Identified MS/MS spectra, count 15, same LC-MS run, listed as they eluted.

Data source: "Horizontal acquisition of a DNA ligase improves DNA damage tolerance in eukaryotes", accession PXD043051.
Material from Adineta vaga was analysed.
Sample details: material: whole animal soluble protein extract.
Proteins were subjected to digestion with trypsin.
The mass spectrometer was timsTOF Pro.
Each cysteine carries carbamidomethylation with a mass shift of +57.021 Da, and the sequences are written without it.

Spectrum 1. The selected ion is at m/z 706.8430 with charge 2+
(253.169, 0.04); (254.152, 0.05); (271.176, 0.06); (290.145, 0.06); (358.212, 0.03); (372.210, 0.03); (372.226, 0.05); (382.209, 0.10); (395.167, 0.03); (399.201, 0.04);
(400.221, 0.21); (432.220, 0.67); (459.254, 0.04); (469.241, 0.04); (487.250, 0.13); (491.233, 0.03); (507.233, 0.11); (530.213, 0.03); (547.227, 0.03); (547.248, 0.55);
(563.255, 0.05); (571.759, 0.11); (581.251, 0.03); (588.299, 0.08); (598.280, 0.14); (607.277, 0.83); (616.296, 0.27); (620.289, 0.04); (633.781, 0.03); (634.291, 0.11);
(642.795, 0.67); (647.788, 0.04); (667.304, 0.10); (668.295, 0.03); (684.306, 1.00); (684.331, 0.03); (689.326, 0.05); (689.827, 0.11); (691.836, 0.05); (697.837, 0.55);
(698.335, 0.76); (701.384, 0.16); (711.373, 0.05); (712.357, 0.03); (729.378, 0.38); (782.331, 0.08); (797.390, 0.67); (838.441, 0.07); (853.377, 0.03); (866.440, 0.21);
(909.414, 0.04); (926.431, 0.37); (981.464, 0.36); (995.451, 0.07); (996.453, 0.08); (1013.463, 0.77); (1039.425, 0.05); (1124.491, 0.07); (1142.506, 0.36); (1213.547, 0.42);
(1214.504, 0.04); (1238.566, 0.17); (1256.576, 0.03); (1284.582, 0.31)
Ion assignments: 290.145 y2; 432.220 y4; 547.248 y5; 684.306 y6; 797.390 y7; 399.201 y7²⁺; 926.431 y8; 1013.463 y9; 507.233 y9²⁺; 1142.506 y10; 571.759 y10²⁺; 1213.547 y11; 607.277 y11²⁺; 1284.582 y12; 642.795 y12²⁺; 271.176 b3; 400.221 b4; 487.250 b5; 616.296 b6; 729.378 b7; 866.440 b8; 981.464 b9; 491.233 b9²⁺; 1238.566 b12; 909.414 y8-NH3; 995.451 y9-H2O; 1124.491 y10-H2O; 253.169 b3-H2O; 254.152 b3-NH3; 382.209 b4-H2O; 469.241 b5-H2O; 598.280 b6-H2O; 711.373 b7-H2O; 712.357 b7-NH3; 372.226 a4; 459.254 a5; 588.299 a6; 701.384 a7; 838.441 a8; 697.837 precursor-H2O²⁺; 698.335 precursor-NH3²⁺; 395.167 int. HDAA; 996.453 y9-H2O M+1
Top hit: KAAESELHDAADR - near certain, 99%

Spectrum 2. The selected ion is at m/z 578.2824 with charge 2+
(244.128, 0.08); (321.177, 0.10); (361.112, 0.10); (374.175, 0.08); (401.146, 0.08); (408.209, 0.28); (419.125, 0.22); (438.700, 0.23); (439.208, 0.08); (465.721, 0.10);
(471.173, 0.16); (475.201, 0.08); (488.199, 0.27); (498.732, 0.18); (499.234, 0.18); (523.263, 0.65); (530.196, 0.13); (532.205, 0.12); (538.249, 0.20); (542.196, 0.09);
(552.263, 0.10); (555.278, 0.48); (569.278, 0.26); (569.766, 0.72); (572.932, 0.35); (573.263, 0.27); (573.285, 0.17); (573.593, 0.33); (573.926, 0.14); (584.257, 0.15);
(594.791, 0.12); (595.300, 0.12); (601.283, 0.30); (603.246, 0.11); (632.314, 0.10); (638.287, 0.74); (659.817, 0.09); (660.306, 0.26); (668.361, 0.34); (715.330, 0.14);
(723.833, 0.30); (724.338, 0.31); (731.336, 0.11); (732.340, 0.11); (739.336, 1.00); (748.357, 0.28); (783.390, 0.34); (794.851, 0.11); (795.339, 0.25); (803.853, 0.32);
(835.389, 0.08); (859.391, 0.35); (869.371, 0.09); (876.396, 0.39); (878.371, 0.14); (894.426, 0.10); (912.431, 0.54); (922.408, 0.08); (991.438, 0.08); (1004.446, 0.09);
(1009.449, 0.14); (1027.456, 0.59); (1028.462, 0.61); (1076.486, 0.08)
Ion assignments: 321.177 y3; 408.209 y4; 555.278 y5; 668.361 y6; 783.390 y7; 912.431 y8; 1027.456 y9; 244.128 b2; 488.199 b4; 601.283 b5; 748.357 b6; 835.389 b7; 922.408 b8; 1009.449 b9; 538.249 y5-NH3; 894.426 y8-H2O; 471.173 b4-NH3; 584.257 b5-NH3; 991.438 b9-H2O; 573.285 a5; 569.278 precursor-H2O²⁺; 569.766 precursor-NH3²⁺; 1028.462 y9 M+1
Top hit: KDEDIFSSSK - near certain, 99%

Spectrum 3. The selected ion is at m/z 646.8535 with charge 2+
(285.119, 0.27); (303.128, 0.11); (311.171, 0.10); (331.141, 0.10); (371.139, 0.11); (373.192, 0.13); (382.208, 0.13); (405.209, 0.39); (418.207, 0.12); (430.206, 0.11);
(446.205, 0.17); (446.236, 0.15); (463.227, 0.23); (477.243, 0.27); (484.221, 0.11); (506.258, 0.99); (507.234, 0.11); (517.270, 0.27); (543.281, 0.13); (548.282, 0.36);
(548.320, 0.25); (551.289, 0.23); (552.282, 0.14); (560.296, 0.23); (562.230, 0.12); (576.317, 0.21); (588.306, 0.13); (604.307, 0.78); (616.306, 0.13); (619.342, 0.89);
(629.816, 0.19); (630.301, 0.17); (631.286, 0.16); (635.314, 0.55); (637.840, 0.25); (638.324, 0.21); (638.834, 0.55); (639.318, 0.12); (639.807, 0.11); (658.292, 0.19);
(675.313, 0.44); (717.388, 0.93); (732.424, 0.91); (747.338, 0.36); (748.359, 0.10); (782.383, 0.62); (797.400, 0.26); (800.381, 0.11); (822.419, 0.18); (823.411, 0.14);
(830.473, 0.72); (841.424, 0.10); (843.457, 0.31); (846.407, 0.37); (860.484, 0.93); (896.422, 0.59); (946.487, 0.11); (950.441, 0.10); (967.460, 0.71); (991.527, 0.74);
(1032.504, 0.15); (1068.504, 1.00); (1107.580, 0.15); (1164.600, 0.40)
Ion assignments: 446.236 y4; 517.270 y5; 604.307 y6; 717.388 y7; 830.473 y8; 1107.580 y10; 1164.600 y11; 463.227 b4; 576.317 b5; 446.205 b4-NH3; 551.289 b11-NH3²⁺; 548.320 a5; 637.840 precursor-H2O²⁺
Top hit: KGNYILSAGVDR - near certain, 99%

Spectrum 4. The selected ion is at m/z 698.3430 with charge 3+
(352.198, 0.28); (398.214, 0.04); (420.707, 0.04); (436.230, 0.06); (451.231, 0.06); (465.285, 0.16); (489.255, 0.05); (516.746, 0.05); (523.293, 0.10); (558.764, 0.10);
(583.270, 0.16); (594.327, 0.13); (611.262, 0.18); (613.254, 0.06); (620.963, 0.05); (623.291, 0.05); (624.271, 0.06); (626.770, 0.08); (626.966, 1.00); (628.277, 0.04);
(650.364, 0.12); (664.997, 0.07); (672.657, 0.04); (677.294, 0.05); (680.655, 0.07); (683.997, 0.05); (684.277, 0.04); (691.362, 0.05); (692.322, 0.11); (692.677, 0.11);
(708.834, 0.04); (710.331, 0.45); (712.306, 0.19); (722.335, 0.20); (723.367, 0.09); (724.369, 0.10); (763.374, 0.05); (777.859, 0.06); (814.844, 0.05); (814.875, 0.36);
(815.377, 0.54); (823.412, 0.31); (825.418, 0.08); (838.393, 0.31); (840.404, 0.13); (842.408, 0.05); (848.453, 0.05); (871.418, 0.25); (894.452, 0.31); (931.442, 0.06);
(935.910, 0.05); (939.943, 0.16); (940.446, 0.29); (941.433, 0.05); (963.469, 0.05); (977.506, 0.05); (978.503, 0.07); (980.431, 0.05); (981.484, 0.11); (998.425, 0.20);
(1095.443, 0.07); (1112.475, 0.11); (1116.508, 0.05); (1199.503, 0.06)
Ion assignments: 583.270 y4; 712.306 y5; 840.404 y6; 420.707 y6²⁺; 1116.508 y8; 558.764 y8²⁺; 814.875 y13²⁺; 871.418 y14²⁺; 939.943 y15²⁺; 626.966 y15³⁺; 352.198 b3; 465.285 b4; 977.506 b9; 489.255 b9²⁺; 691.362 b12²⁺; 777.859 y12-NH3²⁺; 931.442 y15-NH3²⁺; 692.677 precursor-NH3³⁺; 815.377 y13²⁺ M+1; 940.446 y15²⁺ M+1
Top hit: TIHLGEPTQFEKECFTR - very likely, 90%
Likely also present: EAHLCVLASNCDEANYVK, charge 3, m/z 698.32; its peaks: 451.231 b4; 594.327 y5; 611.262 b5; 710.331 b6; 723.367 y6; 823.412 b7; 838.393 y7; 894.452 b8; 981.484 b9; 998.425 y8; 1112.475 y9; 1199.503 y10

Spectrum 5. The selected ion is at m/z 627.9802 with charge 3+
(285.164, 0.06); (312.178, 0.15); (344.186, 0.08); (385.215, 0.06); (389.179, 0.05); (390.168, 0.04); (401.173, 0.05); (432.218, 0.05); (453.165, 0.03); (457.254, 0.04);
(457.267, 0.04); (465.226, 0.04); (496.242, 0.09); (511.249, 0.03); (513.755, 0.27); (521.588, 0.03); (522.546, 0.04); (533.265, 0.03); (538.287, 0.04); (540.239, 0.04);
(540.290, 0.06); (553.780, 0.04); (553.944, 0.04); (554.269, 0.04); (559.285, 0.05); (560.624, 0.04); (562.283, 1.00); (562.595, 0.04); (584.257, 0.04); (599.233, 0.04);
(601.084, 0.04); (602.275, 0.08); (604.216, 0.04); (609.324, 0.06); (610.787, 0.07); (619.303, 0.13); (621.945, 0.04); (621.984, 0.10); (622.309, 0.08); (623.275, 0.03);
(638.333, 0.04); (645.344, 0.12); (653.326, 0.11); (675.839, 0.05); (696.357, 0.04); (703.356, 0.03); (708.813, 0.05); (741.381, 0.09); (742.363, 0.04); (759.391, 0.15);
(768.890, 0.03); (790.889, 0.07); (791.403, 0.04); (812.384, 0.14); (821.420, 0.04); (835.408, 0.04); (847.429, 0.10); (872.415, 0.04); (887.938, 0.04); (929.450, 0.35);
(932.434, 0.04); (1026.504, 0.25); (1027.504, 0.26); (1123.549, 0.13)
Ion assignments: 312.178 y2; 540.290 y4; 703.356 y5; 929.450 y7; 465.226 y7²⁺; 1026.504 y8; 513.755 y8²⁺; 1123.549 y9; 562.283 y9²⁺; 619.303 y10²⁺; 675.839 y11²⁺; 790.889 y13²⁺; 847.429 y14²⁺; 645.344 b6; 759.391 b7; 610.787 y10-NH3²⁺; 385.215 b4-H2O; 741.381 b7-H2O; 742.363 b7-NH3; 621.984 precursor-H2O³⁺; 622.309 precursor-NH3³⁺; 390.168 int. PEY; 457.267 int. LTEL; 1027.504 y8 M+1
Top hit: STLTELNPPPEYIDHR - near certain, 99%

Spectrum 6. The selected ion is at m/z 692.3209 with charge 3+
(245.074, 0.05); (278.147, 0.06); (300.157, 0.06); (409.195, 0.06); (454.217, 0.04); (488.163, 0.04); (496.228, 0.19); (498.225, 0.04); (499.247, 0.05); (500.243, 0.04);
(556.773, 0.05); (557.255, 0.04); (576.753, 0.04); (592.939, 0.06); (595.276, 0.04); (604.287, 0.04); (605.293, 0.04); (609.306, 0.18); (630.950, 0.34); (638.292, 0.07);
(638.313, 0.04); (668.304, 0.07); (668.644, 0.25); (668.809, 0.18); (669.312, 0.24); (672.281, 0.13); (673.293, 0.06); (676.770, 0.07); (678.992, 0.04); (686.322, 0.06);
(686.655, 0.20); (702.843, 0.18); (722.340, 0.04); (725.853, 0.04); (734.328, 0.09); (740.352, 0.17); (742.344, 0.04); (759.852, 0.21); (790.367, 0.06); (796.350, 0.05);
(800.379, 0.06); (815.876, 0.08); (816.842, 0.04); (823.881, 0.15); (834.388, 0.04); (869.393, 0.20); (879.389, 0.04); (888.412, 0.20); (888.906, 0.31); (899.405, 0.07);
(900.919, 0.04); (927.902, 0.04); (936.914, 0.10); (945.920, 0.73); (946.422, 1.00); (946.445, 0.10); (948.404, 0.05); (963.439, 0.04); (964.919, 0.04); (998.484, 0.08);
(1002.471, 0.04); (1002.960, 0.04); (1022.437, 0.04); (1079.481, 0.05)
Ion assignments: 499.247 y8²⁺; 556.773 y9²⁺; 638.292 y10²⁺; 759.852 y12²⁺; 823.881 y13²⁺; 888.412 y14²⁺; 945.920 y15²⁺; 630.950 y15³⁺; 1002.471 y16²⁺; 668.644 y16³⁺; 300.157 b3; 557.255 b5; 672.281 b6; 800.379 b7; 963.439 b8; 668.304 b11²⁺; 964.919 b16²⁺; 936.914 y15-H2O²⁺; 946.422 b8-NH3; 595.276 b10-NH3²⁺; 686.322 precursor-H2O³⁺; 686.655 precursor-NH3³⁺; 245.074 int. DE; 488.163 int. DEQD
Top hit: ALDEQDKYDKEM[Oxidation]LSM[Oxidation]VK - very likely, 90%

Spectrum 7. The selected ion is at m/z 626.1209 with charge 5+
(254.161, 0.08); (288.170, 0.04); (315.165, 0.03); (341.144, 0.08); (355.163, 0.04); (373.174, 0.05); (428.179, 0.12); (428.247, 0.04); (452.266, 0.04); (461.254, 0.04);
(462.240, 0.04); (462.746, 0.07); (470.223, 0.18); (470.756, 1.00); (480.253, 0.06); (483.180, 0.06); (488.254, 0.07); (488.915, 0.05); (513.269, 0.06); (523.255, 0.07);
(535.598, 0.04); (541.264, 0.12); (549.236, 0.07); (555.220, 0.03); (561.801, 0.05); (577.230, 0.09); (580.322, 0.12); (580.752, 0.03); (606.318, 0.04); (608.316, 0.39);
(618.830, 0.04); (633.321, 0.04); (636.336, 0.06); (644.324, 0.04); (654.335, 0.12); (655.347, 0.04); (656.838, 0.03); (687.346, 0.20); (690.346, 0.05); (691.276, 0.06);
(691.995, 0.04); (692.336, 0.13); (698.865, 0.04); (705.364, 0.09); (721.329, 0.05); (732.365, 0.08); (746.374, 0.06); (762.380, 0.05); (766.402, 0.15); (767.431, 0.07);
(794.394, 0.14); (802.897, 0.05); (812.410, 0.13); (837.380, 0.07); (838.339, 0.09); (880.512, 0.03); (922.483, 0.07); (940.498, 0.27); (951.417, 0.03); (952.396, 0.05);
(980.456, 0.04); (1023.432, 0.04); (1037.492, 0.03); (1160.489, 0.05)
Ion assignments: 461.254 y3; 687.346 y5; 940.498 y7; 470.756 y7²⁺; 606.318 y10²⁺; 656.838 y11²⁺; 705.364 y12²⁺; 762.380 y13²⁺; 541.264 b5; 654.335 b6; 767.431 b7; 880.512 b8; 922.483 y7-H2O; 462.240 y7-NH3²⁺; 523.255 b5-H2O; 636.336 b6-H2O; 513.269 a5; 254.161 int. PR; 315.165 int. NSI; 341.144 int. PEN; 355.163 int. PEQ; 373.174 int. TGVD; 428.179 int. PENS; 470.223 int. PTGVD; 483.180 int. CAHN; 608.316 int. PRPEQ; 794.394 int. PRPEQW
Top hit: IPENSIILFHACAHNPTGVDPRPEQWK - very likely, 90%

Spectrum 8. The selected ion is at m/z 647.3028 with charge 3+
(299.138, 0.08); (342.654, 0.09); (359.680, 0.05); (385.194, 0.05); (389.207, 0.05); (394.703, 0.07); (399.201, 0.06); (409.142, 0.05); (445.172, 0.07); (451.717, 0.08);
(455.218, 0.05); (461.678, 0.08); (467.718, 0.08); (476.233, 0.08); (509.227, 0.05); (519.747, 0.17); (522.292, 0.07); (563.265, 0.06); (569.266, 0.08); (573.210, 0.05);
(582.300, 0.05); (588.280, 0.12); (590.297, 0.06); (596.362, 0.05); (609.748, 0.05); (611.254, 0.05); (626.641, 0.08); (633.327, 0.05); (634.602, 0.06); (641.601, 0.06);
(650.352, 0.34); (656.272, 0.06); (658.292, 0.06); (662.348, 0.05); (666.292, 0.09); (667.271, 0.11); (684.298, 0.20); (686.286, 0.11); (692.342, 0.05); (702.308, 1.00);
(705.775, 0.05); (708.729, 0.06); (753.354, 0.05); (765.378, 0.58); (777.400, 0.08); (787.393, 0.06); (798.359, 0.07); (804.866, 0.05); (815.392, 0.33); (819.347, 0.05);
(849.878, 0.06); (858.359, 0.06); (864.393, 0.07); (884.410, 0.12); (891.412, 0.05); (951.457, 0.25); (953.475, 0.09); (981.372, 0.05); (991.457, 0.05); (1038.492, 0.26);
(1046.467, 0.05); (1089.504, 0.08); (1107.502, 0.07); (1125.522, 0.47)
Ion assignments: 522.292 y4; 650.352 y5; 765.378 y6; 951.457 y7; 476.233 y7²⁺; 1038.492 y8; 519.747 y8²⁺; 1125.522 y9; 563.265 y9²⁺; 702.308 b6; 815.392 b7; 451.717 b8²⁺; 633.327 y5-NH3; 467.718 y7-NH3²⁺; 1107.502 y9-H2O; 569.266 b5-H2O; 684.298 b6-H2O; 342.654 b6-H2O²⁺; 798.359 b7-NH3; 884.410 b8-H2O; 787.393 a7
Top hit: EKNTNDISSWDQDFLK - very likely, 90%

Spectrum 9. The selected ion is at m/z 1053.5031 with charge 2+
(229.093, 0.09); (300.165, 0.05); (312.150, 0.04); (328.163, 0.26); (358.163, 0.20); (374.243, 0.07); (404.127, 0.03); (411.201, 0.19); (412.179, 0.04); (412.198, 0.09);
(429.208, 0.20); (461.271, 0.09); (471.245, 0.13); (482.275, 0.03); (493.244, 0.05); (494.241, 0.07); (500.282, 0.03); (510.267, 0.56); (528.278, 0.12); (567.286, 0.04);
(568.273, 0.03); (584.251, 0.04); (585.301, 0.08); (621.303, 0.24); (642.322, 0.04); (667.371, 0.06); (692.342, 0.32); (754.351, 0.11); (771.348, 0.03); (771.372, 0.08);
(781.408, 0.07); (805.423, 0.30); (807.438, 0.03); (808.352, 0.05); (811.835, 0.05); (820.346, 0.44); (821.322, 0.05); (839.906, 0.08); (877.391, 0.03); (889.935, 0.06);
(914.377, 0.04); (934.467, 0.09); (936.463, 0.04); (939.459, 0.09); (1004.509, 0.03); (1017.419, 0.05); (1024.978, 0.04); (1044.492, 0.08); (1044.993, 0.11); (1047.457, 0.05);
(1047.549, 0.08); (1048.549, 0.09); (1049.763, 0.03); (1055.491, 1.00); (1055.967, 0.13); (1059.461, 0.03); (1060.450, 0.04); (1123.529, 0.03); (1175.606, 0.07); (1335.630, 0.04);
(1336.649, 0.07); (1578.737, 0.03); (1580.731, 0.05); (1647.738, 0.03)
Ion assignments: 374.243 y3; 461.271 y4; 621.303 y5; 692.342 y6; 805.423 y7; 934.467 y8; 1047.549 y9; 1175.606 y11; 1335.630 y12; 1578.737 y15; 889.935 y17²⁺; 939.459 y18²⁺; 229.093 b2; 328.163 b3; 429.208 b4; 528.278 b5; 585.301 b6; 642.322 b7; 771.372 b8; 1059.461 b11; 411.201 b4-H2O; 412.179 b4-NH3; 510.267 b5-H2O; 567.286 b6-H2O; 568.273 b6-NH3; 914.377 b9-NH3; 300.165 a3; 500.282 a5; 1044.492 precursor-H2O²⁺; 1044.993 precursor-NH3²⁺; 404.127 int. GGEC; 1048.549 y9 M+1
Top hit: NNVTVGGECGALELACSINK - near certain, 99%

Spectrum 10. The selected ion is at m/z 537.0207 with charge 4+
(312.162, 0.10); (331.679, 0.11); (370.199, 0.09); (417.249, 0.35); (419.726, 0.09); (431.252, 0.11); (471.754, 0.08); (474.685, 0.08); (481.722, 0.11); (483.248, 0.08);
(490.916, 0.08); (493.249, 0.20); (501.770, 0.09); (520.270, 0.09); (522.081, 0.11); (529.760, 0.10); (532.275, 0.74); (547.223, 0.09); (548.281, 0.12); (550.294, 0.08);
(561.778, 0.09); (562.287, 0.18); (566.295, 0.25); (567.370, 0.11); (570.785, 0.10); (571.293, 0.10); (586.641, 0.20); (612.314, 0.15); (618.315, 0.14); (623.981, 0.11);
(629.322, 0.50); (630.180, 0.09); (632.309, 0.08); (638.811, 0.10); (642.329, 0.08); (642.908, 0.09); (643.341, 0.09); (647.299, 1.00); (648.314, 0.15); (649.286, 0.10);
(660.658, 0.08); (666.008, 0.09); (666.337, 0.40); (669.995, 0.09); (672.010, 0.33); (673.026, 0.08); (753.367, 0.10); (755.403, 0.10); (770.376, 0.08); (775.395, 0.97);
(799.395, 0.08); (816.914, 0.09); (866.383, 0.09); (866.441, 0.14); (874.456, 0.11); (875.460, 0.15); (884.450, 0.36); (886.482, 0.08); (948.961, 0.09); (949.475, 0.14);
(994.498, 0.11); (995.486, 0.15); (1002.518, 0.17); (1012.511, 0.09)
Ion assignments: 417.249 y3; 532.275 y4; 647.299 y5; 775.395 y6; 874.456 y7; 1002.518 y8; 501.770 y8²⁺; 566.295 y9²⁺; 586.641 y14³⁺; 629.322 y15³⁺; 672.010 y16³⁺; 493.249 y8-NH3²⁺; 483.248 b4-H2O
Top hit: MQQLRDELEQVKDDLER - near certain, 99%

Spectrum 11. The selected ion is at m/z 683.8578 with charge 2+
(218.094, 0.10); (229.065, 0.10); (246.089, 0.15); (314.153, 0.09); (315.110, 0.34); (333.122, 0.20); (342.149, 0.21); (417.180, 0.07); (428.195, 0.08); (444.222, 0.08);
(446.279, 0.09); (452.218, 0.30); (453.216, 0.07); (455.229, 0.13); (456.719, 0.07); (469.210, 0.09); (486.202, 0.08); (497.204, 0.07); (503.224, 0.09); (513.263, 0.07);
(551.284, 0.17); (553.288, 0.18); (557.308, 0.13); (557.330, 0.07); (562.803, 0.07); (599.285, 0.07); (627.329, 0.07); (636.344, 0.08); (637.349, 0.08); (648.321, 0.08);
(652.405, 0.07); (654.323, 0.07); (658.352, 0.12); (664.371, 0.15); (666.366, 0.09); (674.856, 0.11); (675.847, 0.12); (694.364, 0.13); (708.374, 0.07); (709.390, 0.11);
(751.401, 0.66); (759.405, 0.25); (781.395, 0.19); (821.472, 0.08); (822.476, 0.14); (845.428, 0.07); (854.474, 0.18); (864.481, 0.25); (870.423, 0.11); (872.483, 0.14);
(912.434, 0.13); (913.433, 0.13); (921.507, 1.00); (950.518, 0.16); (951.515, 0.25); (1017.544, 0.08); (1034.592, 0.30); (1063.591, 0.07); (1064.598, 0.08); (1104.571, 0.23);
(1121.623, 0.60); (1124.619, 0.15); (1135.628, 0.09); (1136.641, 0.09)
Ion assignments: 452.218 y4; 551.284 y5; 664.371 y6; 751.401 y7; 864.481 y8; 921.507 y9; 1034.592 y10; 1121.623 y11; 246.089 b2; 333.122 b3; 503.224 b5; 229.065 b2-NH3; 315.110 b3-H2O; 428.195 b4-H2O; 486.202 b5-NH3; 599.285 b6-NH3; 218.094 a2; 674.856 precursor-H2O²⁺
Top hit: NMSLGISLVSMSK - near certain, 99%

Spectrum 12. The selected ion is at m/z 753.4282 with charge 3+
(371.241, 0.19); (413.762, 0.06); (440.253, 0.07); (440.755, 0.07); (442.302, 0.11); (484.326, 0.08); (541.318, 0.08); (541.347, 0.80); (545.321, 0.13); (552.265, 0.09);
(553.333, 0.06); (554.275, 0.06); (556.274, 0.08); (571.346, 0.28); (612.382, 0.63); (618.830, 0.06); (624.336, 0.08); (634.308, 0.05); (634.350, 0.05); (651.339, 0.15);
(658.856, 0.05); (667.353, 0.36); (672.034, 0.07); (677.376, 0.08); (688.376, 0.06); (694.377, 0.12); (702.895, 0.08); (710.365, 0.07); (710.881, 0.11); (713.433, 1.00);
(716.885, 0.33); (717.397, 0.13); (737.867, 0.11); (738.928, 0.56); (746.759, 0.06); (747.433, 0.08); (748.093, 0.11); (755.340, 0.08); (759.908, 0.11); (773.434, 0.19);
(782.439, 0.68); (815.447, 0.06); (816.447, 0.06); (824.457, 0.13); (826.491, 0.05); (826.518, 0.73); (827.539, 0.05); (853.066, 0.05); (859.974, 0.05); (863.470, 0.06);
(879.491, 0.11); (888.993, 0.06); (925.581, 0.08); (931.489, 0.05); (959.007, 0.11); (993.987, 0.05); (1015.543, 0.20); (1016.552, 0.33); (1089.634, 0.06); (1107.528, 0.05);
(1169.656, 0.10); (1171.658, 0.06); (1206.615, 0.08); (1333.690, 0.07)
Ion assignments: 371.241 y3; 484.326 y4; 541.347 y5; 612.382 y6; 713.433 y7; 826.518 y8; 413.762 y8²⁺; 925.581 y9; 1169.656 y11; 738.928 y14²⁺; 1016.552 y19²⁺; 442.302 b4; 571.346 b5; 782.439 b7; 879.491 b8; 440.253 b8²⁺; 1089.634 b10; 545.321 b10²⁺; 1333.690 b12; 667.353 b12²⁺; 716.885 b13²⁺; 773.434 b14²⁺; 553.333 b5-H2O; 815.447 b15-NH3²⁺; 747.433 precursor-H2O³⁺; 552.265 int. PPIDE; 651.339 int. PPIDEV; 440.755 b8²⁺ M+1
Top hit: LLSKEPNPPIDEVITAGIVPR - near certain, 99%

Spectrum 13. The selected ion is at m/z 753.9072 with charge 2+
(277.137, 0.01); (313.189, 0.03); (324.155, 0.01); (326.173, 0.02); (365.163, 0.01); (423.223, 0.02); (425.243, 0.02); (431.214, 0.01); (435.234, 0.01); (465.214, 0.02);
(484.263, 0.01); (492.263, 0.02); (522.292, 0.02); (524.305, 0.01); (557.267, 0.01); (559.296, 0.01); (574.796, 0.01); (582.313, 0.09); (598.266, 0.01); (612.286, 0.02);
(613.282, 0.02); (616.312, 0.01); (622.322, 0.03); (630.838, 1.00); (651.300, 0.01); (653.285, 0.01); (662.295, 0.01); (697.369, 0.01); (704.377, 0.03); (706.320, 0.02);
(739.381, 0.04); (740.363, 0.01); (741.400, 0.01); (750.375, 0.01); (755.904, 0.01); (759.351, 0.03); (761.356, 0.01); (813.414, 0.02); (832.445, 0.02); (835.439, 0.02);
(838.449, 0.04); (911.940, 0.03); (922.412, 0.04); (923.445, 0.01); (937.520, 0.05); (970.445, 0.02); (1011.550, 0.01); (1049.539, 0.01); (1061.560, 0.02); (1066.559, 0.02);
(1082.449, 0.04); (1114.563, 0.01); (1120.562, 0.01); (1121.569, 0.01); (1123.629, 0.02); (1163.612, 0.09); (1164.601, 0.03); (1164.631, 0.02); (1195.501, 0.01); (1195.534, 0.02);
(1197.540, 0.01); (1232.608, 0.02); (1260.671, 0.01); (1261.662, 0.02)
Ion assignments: 739.381 y6; 838.449 y7; 937.520 y8; 1066.559 y9; 1163.612 y10; 582.313 y10²⁺; 1260.671 y11; 630.838 y11²⁺; 704.377 y12²⁺; 559.296 y5-NH3; 1049.539 y9-NH3; 622.322 y11-NH3²⁺; 324.155 int. PPE; 326.173 int. PEV; 423.223 int. PPEV; 425.243 int. PEVV; 522.292 int. PPEVV
Top hit: VFPPEVVYQLGMK - near certain, 99%

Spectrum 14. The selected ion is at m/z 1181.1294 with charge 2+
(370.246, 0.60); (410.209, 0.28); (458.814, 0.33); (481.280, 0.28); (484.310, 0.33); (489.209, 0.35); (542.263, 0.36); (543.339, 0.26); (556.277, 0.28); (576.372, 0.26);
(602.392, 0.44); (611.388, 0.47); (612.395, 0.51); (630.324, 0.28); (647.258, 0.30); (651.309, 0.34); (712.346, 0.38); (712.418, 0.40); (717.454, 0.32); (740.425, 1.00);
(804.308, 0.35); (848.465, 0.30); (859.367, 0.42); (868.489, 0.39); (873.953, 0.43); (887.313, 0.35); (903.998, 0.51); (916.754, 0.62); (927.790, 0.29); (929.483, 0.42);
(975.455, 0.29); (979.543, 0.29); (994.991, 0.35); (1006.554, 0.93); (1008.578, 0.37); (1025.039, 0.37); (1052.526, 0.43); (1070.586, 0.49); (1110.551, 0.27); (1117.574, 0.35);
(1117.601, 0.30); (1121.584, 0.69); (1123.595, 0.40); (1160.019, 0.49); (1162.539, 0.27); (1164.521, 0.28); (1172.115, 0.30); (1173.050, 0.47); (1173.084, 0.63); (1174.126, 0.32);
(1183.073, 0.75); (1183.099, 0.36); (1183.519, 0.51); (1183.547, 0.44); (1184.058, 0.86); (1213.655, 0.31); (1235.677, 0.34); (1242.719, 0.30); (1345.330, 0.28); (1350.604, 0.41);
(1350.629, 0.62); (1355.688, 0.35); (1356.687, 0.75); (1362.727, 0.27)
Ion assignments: 1006.554 y8; 1121.584 y9; 1362.727 y11; 370.246 b3; 611.388 b5; 740.425 b6; 868.489 b7; 1355.688 b11; 481.280 b4-NH3; 1110.551 b9-NH3; 1172.115 precursor-H2O²⁺
Top hit: LKQQIEQMQIDYQNLLDIK - very likely, 90%

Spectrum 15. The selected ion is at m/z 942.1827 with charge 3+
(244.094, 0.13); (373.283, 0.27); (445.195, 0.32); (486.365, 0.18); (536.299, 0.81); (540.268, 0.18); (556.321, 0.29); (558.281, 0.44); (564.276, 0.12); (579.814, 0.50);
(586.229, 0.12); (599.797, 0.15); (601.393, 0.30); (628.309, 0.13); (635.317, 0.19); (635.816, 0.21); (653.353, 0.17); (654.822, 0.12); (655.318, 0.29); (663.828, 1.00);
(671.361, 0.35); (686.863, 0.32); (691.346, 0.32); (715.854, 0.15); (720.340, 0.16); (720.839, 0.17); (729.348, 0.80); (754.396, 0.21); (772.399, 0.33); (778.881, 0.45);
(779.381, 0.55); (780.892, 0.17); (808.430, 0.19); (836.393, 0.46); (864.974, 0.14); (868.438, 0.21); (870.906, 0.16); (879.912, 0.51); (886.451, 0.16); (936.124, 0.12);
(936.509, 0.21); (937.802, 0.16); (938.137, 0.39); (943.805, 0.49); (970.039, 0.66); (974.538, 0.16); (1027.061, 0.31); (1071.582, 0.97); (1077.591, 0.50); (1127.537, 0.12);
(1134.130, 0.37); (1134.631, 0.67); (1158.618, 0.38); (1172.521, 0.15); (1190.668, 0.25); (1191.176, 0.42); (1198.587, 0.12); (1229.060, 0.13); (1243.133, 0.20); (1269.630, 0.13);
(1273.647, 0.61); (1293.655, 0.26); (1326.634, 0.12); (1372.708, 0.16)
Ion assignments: 556.321 y5; 808.430 y14²⁺; 864.974 y15²⁺; 970.039 y17²⁺; 1027.061 y18²⁺; 1077.591 y19²⁺; 1134.130 y20²⁺; 1190.668 y21²⁺; 445.195 b4; 558.281 b5; 671.361 b6; 886.451 b8; 686.863 y12-NH3²⁺; 540.268 b5-H2O; 653.353 b6-H2O; 754.396 b7-H2O; 868.438 b8-H2O; 936.509 precursor-NH3³⁺; 1134.631 y20²⁺ M+1; 1191.176 y21²⁺ M+1
Top hit: ETDVILTNPILPEHVLQENIPGNIR - very likely, 90%